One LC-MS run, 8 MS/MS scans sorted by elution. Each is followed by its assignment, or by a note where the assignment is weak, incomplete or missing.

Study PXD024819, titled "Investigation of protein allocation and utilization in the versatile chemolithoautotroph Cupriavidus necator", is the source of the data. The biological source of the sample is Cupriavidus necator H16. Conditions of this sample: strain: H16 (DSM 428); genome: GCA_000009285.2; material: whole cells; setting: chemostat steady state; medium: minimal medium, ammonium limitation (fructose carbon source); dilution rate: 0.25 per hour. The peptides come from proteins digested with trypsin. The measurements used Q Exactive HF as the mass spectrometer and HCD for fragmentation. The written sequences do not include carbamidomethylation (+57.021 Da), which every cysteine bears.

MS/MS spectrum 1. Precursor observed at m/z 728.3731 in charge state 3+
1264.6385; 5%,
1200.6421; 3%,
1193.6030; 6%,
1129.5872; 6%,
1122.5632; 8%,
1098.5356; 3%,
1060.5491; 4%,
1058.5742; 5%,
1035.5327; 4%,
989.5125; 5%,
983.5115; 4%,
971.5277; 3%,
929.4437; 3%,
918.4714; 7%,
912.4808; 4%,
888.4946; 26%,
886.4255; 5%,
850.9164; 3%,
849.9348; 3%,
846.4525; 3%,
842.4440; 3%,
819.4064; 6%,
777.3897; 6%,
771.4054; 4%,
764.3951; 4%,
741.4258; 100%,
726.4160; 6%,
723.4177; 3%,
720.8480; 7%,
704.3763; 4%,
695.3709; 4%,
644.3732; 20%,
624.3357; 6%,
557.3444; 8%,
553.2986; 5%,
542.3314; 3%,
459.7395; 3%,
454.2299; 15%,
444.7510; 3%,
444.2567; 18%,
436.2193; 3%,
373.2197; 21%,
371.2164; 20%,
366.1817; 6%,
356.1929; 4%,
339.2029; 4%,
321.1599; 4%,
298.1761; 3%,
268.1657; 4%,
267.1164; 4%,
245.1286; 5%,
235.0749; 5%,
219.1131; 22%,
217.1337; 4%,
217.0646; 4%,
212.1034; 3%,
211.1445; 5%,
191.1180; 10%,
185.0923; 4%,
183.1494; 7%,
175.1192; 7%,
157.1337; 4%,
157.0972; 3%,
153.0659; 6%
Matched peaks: 175.1192 is y1, 373.2197 is y3, 444.2567 is y4, 557.3444 is y5, 644.3732 is y6, 741.4258 is y7, 371.2164 is y7^2, 888.4946 is y8, 444.7510 is y8^2, 1035.5327 is y9, 1122.5632 is y10, 1193.6030 is y11, 1264.6385 is y12, 219.1131 is b2, 366.1817 is b3, 704.3763 is b7, 819.4064 is b8, 918.4714 is b9, 989.5125 is b10, 1060.5491 is b11, 356.1929 is y3-NH3, 723.4177 is y7-H2O, 971.5277 is y9-CH4SO, 1200.6421 is y12-CH4SO, 191.1180 is a2, 157.0972 is PS-CO internal, 183.1494 is PL-CO internal, 185.0923 is PS internal, 211.1445 is PL internal, 217.0646 is SM[Oxidation]-H2O internal, 217.1337 is FP-CO internal, 235.0749 is SM[Oxidation] internal, 245.1286 is FP internal, 268.1657 is PLG internal, 298.1761 is PSL internal, 339.2029 is PLGA internal, 454.2299 is PLGAD internal, 553.2986 is PLGADV internal
Rank 1: FAFPLGADVAASM[Oxidation]FPSLAPTR as its M+1 isotope (0.99)

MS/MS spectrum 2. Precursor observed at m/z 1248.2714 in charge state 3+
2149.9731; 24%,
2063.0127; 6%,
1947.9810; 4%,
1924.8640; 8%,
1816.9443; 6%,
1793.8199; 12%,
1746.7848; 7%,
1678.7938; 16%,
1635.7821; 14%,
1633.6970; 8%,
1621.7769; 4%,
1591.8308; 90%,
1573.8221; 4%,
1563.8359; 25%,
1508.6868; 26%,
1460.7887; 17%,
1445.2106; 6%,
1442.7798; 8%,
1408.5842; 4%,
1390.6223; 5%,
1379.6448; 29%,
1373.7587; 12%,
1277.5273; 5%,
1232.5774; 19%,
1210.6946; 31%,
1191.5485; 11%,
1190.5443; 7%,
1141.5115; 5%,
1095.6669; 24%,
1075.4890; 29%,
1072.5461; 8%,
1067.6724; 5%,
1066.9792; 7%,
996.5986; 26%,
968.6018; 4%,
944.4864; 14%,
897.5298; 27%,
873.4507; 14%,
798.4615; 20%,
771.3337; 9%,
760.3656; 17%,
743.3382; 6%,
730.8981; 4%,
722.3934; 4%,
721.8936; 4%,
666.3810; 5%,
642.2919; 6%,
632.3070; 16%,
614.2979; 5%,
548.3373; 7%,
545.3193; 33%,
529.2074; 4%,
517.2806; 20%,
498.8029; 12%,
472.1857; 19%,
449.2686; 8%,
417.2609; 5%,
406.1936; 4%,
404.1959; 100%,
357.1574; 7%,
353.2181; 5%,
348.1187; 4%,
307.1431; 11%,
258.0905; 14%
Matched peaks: 307.1431 is y2, 404.1959 is y3, 517.2806 is y4, 632.3070 is y5, 760.3656 is y6, 873.4507 is y7, 944.4864 is y8, 1072.5461 is y9, 1232.5774 is y10, 1379.6448 is y11, 1508.6868 is y12, 1621.7769 is y13, 1678.7938 is y14, 1793.8199 is y15, 1924.8640 is y16, 2149.9731 is y18, 1075.4890 is y18^2, 417.2609 is b3, 545.3193 is b4, 798.4615 is b7, 897.5298 is b8, 449.2686 is b8^2, 996.5986 is b9, 498.8029 is b9^2, 1095.6669 is b10, 548.3373 is b10^2, 1210.6946 is b11, 1373.7587 is b12, 1460.7887 is b13, 730.8981 is b13^2, 1591.8308 is b14, 1816.9443 is b16, 1947.9810 is b17, 2063.0127 is b18, 614.2979 is y5-H2O, 743.3382 is y6-NH3, 1066.9792 is y18-NH3^2, 1442.7798 is b13-H2O, 721.8936 is b13-H2O^2, 1573.8221 is b14-H2O, 968.6018 is a9, 1067.6724 is a10, 1563.8359 is a14, 258.0905 is PC internal, 353.2181 is PGVV internal, 357.1574 is MPQ internal, 472.1857 is PQMD internal, 529.2074 is PQMDG internal, 642.2919 is PQMDGL internal, 722.3934 is b13-H2O^2 iso1
Rank 1: RFLQPGVVVVDYSMPQMDGLEFCQALQDLPCK as its M+2 isotope (0.99)

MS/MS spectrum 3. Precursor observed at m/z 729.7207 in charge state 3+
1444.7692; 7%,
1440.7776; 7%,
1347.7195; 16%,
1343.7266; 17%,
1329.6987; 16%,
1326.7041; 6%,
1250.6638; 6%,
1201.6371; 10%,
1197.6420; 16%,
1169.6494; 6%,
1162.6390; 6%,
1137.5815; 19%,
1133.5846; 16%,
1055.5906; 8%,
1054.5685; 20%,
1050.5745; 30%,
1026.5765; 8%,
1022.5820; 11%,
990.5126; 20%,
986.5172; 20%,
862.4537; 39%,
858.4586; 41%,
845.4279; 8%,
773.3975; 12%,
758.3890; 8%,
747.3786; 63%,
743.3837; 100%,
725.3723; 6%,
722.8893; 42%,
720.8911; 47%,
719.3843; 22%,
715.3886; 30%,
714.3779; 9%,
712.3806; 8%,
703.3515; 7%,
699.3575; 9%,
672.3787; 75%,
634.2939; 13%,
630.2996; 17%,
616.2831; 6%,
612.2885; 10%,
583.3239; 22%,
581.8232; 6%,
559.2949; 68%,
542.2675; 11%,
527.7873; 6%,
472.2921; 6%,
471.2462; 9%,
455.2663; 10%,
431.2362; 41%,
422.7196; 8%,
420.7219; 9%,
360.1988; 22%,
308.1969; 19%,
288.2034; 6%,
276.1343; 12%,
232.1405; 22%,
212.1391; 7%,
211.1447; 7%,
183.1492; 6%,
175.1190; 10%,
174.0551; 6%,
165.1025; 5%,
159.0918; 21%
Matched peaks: 175.1190 is y1, 232.1405 is y2, 360.1988 is y3, 431.2362 is y4, 559.2949 is y5, 672.3787 is y6, 862.4537 is y7, 990.5126 is y8, 1137.5815 is y9, 1250.6638 is y10, 1347.7195 is y11, 1444.7692 is y12, 722.8893 is y12^2, 630.2996 is b5, 743.3837 is b6, 420.7219 is b7^2, 1050.5745 is b9, 1197.6420 is b10, 758.3890 is b12^2, 542.2675 is y5-NH3, 845.4279 is y7-NH3, 714.3779 is y12-NH3^2, 612.2885 is b5-H2O, 725.3723 is b6-H2O, 715.3886 is a6, 1022.5820 is a9, 1169.6494 is a10, 183.1492 is LP-CO internal, 211.1447 is LP internal, 276.1343 is FQ internal, 308.1969 is LPP internal, 455.2663 is PPLF internal, 583.3239 is PPLFQ internal, 773.3975 is PPLFQW[Trp->Kynurenin] internal, 159.0918 is W immonium
Rank 1: RDAWTLPPLFQW[Trp->Kynurenin]LQAQGR (0.35) / RDAW[Trp->Kynurenin]TLPPLFQWLQAQGR (0.25)
The site of the modification is ambiguous.

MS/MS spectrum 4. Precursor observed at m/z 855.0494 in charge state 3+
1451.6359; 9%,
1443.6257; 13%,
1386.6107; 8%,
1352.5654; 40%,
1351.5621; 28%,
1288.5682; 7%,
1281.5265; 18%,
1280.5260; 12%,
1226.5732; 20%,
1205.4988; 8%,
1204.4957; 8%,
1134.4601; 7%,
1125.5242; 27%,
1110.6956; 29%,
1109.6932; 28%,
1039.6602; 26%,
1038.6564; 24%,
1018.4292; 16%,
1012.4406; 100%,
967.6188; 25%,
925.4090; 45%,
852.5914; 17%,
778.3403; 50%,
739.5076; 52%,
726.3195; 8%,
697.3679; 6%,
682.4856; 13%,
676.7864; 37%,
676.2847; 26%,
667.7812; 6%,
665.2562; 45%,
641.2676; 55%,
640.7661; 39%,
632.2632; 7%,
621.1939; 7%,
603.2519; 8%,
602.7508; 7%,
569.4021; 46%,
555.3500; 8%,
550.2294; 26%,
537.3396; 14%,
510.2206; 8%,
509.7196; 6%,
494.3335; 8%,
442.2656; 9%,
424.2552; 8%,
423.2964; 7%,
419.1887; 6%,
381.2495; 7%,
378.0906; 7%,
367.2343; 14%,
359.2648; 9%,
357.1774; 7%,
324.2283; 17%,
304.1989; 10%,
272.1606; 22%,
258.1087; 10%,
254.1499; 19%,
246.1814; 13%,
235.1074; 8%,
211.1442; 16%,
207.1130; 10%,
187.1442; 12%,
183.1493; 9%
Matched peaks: 419.1887 is y3, 550.2294 is y4, 665.2562 is y5, 778.3403 is y6, 925.4090 is y7, 1012.4406 is y8, 1125.5242 is y9, 1226.5732 is y10, 1386.6107 is y11, 1443.6257 is y12, 272.1606 is b3, 442.2656 is b5, 555.3500 is b6, 254.1499 is b3-H2O, 367.2343 is b4-H2O, 424.2552 is b5-H2O, 537.3396 is b6-H2O, 697.3679 is b7-H2O, 378.0906 is CGC internal
Rank 1: VATIGLCGCWGCTLSFLDMDER as its M+2 isotope (0.99)

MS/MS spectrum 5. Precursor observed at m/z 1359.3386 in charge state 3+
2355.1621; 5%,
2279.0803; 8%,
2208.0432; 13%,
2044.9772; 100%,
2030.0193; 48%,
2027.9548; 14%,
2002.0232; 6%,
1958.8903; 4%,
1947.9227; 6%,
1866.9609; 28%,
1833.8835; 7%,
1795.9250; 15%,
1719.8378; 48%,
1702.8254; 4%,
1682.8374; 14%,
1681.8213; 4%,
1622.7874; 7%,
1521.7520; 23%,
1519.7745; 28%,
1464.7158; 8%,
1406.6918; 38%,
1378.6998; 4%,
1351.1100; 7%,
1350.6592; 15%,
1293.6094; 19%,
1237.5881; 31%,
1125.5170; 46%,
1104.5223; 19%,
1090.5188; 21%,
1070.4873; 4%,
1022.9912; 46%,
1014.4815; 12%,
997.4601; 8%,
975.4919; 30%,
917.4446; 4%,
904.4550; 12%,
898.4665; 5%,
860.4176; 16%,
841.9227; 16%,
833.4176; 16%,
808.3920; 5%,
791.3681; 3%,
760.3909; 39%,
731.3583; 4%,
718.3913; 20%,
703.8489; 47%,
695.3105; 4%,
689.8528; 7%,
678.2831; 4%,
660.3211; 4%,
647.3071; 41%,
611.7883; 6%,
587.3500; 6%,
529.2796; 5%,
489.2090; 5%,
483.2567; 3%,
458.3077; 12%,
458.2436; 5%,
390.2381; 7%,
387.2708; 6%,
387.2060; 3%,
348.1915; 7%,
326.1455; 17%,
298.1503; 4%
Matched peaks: 387.2708 is y3, 458.3077 is y4, 587.3500 is y5, 718.3913 is y6, 833.4176 is y7, 904.4550 is y8, 975.4919 is y9, 1090.5188 is y10, 1237.5881 is y11, 1464.7158 is y13, 1622.7874 is y15, 1719.8378 is y16, 1833.8835 is y17, 917.4446 is y17^2, 1947.9227 is y18, 2044.9772 is y19, 1022.9912 is y19^2, 2208.0432 is y20, 1104.5223 is y20^2, 2279.0803 is y21, 387.2060 is b4, 458.2436 is b5, 529.2796 is b6, 660.3211 is b7, 731.3583 is b8, 997.4601 is b10, 1125.5170 is b11, 611.7883 is b12^2, 1293.6094 is b13, 647.3071 is b13^2, 1406.6918 is b14, 703.8489 is b14^2, 1519.7745 is b15, 760.3909 is b15^2, 1682.8374 is b16, 841.9227 is b16^2, 1795.9250 is b17, 898.4665 is b17^2, 1866.9609 is b18, 2030.0193 is b19, 2355.1621 is b22, 2027.9548 is y19-NH3, 1014.4815 is y19-NH3^2, 1378.6998 is a14, 2002.0232 is a19, 326.1455 is PNN internal, 348.1915 is YLA internal, 390.2381 is IIY internal, 483.2567 is PTGNL internal, 489.2090 is YPNN internal
Rank 1: AAMLAAMAEHQPAIIYLAYPNNPTGNLFDAADMEAIVR as its M+2 isotope (0.99)

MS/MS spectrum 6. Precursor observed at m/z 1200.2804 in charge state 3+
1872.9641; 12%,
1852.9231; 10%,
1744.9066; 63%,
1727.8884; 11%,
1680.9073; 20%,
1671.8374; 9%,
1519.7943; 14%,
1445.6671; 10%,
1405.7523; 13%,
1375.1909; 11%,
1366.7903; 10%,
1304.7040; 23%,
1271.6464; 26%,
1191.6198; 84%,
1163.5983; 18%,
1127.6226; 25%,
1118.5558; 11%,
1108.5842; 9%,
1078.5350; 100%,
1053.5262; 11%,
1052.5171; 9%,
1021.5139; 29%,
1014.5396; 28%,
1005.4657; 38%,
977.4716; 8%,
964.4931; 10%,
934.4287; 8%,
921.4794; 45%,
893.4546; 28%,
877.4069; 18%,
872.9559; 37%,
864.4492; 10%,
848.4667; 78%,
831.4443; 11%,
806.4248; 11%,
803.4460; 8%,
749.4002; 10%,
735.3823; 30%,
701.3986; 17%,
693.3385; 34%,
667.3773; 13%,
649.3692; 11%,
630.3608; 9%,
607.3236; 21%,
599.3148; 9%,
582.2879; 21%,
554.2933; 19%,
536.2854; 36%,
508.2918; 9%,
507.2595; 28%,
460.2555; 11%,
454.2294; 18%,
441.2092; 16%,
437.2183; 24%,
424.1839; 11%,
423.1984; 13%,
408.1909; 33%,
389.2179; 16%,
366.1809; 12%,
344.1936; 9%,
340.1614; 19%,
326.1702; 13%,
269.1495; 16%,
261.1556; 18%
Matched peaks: 261.1556 is y3, 408.1909 is y4, 507.2595 is y5, 693.3385 is y6, 806.4248 is y7, 893.4546 is y8, 964.4931 is y9, 1021.5139 is y10, 1078.5350 is y11, 1191.6198 is y12, 1304.7040 is y13, 1405.7523 is y14, 1519.7943 is y15, 1744.9066 is y17, 872.9559 is y17^2, 1872.9641 is y19, 1163.5983 is y23^2, 1375.1909 is y26^2, 366.1809 is b3, 437.2183 is b4, 536.2854 is b5, 607.3236 is b6, 735.3823 is b7, 848.4667 is b8, 1108.5842 is b10, 1271.6464 is b11, 1852.9231 is b17, 344.1936 is y4-CH4SO, 1014.5396 is y11-CH4SO, 1127.6226 is y12-CH4SO, 1680.9073 is y17-CH4SO, 1727.8884 is y17-NH3, 864.4492 is y17-NH3^2, 831.4443 is b8-NH3, 508.2918 is a5, 326.1702 is PEV internal, 340.1614 is PQN internal, 389.2179 is AFAV internal, 424.1839 is PYY internal, 441.2092 is PQNT internal, 454.2294 is PEVQ internal, 554.2933 is PQNTI internal, 582.2879 is PEVQGA internal, 667.3773 is PQNTII internal
Rank 1: FAFAVAQLPYYPEVQGAPQNTIIGGASLWVM[Oxidation]GGK as its M+2 isotope (0.99)

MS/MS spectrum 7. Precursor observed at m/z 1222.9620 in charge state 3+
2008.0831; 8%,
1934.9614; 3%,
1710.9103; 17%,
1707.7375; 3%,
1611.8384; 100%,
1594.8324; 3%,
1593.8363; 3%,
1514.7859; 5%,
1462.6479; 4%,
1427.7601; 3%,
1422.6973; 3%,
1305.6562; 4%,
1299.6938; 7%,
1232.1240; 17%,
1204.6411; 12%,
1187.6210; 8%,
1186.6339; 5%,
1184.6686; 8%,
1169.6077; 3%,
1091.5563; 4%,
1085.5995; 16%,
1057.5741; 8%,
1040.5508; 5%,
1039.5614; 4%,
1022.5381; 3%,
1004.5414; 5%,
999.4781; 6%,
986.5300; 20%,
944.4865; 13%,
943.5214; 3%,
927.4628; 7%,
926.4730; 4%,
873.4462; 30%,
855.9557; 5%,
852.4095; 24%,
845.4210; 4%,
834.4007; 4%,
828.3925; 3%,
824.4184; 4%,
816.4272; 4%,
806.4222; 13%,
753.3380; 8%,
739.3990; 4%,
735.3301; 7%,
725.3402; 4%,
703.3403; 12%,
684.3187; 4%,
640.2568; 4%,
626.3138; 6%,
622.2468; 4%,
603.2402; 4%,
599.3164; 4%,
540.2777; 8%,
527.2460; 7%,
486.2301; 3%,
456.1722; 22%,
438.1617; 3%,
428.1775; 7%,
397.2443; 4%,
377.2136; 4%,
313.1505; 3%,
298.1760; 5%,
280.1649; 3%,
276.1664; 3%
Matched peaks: 276.1664 is y2, 377.2136 is y3, 540.2777 is y4, 703.3403 is y5, 816.4272 is y6, 873.4462 is y7, 986.5300 is y8, 1085.5995 is y9, 1184.6686 is y10, 1299.6938 is y11, 1427.7601 is y12, 1514.7859 is y13, 1611.8384 is y14, 806.4222 is y14^2, 1710.9103 is y15, 855.9557 is y15^2, 2008.0831 is y18, 1004.5414 is y18^2, 1232.1240 is y23^2, 1305.6562 is y24^2, 845.4210 is b8, 944.4865 is b9, 1057.5741 is b10, 1204.6411 is b11, 1593.8363 is y14-H2O, 599.3164 is b6-H2O, 828.3925 is b8-NH3, 926.4730 is b9-H2O, 927.4628 is b9-NH3, 1039.5614 is b10-H2O, 1040.5508 is b10-NH3, 1186.6339 is b11-H2O, 1187.6210 is b11-NH3, 280.1649 is PSI-H2O internal, 298.1760 is PSI internal, 313.1505 is PSQ internal, 397.2443 is PSIV internal, 428.1775 is PSQD internal, 456.1722 is PAN[Deamidated]GD internal, 527.2460 is PSQDV internal, 626.3138 is PSQDVV internal, 1594.8324 is y14-H2O iso1
Rank 1: TLMLASNNVLFPAN[Deamidated]GDPSIVPSQDVVLGLYYTTR (0.90)

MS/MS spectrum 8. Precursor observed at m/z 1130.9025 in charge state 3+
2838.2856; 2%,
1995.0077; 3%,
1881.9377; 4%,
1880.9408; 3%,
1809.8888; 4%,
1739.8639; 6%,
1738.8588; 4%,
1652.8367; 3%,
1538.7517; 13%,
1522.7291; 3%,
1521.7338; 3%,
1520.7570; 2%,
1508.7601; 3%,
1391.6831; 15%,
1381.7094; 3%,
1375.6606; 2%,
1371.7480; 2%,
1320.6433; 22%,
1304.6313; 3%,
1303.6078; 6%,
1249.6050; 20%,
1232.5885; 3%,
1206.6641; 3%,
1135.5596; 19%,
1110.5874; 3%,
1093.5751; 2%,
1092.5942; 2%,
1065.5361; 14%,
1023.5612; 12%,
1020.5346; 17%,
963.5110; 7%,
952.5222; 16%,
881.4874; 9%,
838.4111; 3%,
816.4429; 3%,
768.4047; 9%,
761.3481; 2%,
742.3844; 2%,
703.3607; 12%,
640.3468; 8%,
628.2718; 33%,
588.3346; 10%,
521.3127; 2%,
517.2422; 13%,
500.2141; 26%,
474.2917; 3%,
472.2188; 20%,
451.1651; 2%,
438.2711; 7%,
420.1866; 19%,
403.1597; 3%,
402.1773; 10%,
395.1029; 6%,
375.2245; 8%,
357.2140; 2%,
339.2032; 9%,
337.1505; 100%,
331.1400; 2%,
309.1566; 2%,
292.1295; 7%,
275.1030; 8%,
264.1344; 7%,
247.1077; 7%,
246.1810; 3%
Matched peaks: 246.1810 is y2, 375.2245 is y3, 474.2917 is y4, 588.3346 is y5, 703.3607 is y6, 816.4429 is y7, 963.5110 is y8, 1020.5346 is y9, 1135.5596 is y10, 1249.6050 is y11, 1320.6433 is y12, 1391.6831 is y13, 1538.7517 is y14, 1738.8588 is y16, 1809.8888 is y17, 1880.9408 is y18, 1652.8367 is b14, 1739.8639 is b15, 357.2140 is y3-H2O, 1232.5885 is y11-NH3, 1303.6078 is y12-NH3, 1520.7570 is y14-H2O, 1521.7338 is y14-NH3, 337.1505 is b3-H2O, 500.2141 is b4-H2O, 628.2718 is b5-H2O, 838.4111 is b7-H2O, 1065.5361 is b9-H2O, 264.1344 is QY-CO internal, 292.1295 is QY internal, 339.2032 is QPL internal, 420.1866 is QYQ internal, 438.2711 is PLQV internal, 517.2422 is PQYQ internal, 1522.7291 is y14-NH3 iso1, 1881.9377 is y18 iso1
Rank 1: Q[Deamidated]PQYQPLQVWQLAASLFAANN[Deamidated]GFLDNVEVK (0.85)